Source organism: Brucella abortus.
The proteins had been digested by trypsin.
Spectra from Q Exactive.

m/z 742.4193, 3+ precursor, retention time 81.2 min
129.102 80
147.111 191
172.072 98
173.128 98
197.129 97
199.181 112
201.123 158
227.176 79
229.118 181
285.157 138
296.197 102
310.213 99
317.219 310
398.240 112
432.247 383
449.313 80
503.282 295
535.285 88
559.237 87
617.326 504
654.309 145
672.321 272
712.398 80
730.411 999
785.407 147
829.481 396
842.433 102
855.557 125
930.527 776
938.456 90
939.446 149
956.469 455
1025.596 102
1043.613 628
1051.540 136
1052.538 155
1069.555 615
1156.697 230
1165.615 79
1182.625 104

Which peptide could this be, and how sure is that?
IDTEGGVLGNIILTVLNAN[+0.9840]GIK [confident, 99%]

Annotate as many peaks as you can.
147.111 y1
317.219 y3
432.247 y4
503.282 y5
617.326 y6
730.411 y7
829.481 y8
930.527 y9
1043.613 y10
1156.697 y11
229.118 b2
672.321 b7
785.407 b8
842.433 b9
956.469 b10
1069.555 b11
129.102 y1-H2O
1025.596 y10-H2O
654.309 b7-H2O
938.456 b10-H2O
939.446 b10-NH3
1051.540 b11-H2O
1052.538 b11-NH3
1165.615 b12-NH3
201.123 a2
172.072 int(GN)
199.181 int(II-CO)
227.176 int(II)
285.157 int(LGN)
398.240 int(LGNI)

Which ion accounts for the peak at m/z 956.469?
Identity of m/z 956.469: b10 - the first 10 residues (IDTEGGVLGN), charge 1+.

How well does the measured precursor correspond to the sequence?
The mass error is +2.1 ppm, as the calculated m/z is 742.4178.